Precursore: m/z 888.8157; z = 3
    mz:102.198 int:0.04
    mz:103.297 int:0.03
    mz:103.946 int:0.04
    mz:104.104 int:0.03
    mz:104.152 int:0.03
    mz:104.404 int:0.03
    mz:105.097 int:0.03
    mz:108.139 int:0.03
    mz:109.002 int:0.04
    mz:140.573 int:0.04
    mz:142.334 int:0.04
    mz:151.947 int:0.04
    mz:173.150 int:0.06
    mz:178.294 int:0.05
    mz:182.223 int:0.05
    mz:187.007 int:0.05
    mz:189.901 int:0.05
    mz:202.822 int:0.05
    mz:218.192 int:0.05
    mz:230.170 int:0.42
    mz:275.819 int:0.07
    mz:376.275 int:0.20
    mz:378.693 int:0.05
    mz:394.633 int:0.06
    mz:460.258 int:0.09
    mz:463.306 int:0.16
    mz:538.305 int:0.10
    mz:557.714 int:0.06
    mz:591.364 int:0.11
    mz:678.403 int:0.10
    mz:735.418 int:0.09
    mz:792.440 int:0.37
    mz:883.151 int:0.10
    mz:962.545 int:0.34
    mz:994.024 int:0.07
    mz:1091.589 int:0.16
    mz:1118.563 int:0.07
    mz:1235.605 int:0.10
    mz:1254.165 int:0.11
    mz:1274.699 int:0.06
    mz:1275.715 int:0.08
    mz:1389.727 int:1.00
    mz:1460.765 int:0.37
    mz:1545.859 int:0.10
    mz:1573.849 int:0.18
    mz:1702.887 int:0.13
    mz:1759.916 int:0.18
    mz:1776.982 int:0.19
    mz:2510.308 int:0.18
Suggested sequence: (tmt)-TEEK(tmt)EAQDALEGLGGSQSK(tmt)
Probability correct: 99%
Modified residues: a TMT 6/10/11-plex tag on the N-terminus, a TMT 6/10/11-plex tag on K4 and a TMT 6/10/11-plex tag on K19; Calculated monoisotopic mass: 2663.4222 Da; Mass error: +1.1 ppm; Matched intensity: 71%; Observed mass: 2663.425 Da; Order taken from the database: T1-E2, E3-E5, A6-Q7
Annotation:
376.275  y1
463.306  y2
591.364  y3
678.403  y4
735.418  y5
792.440  y6
962.545  y8
1091.589  y9
1275.715  y11
460.258  b2
538.305  b5²⁺
1274.699  b7
1389.727  b8
1460.765  b9
1573.849  b10
1702.887  b11
1759.916  b12
994.024  b15²⁺
1545.859  a10
230.170  tag ion

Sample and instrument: Sampled organism(s): Canis lupus familiaris. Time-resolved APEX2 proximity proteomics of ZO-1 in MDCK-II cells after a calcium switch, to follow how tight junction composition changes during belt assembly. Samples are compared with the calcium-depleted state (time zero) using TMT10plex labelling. The sample: strain: MDCK-II. Cleaved with trypsin. Acquisition instrument: Orbitrap Fusion Lumos.